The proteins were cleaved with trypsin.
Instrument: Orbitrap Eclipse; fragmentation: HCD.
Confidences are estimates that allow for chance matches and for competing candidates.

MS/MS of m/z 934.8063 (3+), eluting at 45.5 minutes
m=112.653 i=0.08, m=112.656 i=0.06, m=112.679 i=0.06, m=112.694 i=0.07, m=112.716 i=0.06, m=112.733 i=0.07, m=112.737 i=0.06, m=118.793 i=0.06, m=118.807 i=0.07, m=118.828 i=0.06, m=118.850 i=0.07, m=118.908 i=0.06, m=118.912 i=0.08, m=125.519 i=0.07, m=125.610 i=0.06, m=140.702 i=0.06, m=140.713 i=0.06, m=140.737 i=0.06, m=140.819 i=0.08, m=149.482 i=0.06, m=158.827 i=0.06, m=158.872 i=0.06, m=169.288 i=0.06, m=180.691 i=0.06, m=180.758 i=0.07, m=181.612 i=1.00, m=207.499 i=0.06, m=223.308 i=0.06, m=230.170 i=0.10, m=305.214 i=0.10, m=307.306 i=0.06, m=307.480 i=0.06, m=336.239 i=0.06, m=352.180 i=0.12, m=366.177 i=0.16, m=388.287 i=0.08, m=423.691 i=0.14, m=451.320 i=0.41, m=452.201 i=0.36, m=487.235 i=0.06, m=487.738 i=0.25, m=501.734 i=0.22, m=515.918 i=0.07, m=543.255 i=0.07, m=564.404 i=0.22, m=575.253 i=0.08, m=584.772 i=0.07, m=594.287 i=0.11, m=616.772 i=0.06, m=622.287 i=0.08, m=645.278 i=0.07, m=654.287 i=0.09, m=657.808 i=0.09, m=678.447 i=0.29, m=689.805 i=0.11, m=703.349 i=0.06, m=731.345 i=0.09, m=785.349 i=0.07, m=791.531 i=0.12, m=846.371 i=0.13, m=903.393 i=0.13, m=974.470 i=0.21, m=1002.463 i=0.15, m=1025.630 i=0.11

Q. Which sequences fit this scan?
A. (+304.21)-C(+57.02)EHDGVM(+15.99)TGANGEVSFINIK(+304.21)
Match confidence: 99%

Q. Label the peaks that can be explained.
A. 305.21: intact tag | 366.18: b3^2 | 423.69: b4^2 | 451.32: y1 | 452.20: b5^2 | 501.73: b6^2 | 564.40: y2 | 575.25: b7^2 | 594.29: b2 | 616.77: b8-H2O^2 | 645.28: b9-H2O^2 | 654.29: b9^2 | 678.45: y3 | 689.81: b10^2 | 703.35: a3 | 731.35: b3 | 791.53: y4 | 846.37: b4 | 903.39: b5 | 974.47: a6 | 1002.46: b6 | 1025.63: y6

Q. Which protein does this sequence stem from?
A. Eukaryotic translation initiation factor 3 subunit D (EIF3D, O15371), residues 375 to 394.

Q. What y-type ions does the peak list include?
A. y1, y2, y3, y4 and y6.

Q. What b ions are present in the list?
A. b2, b3, b4, b5, b6, b7, b9 and b10.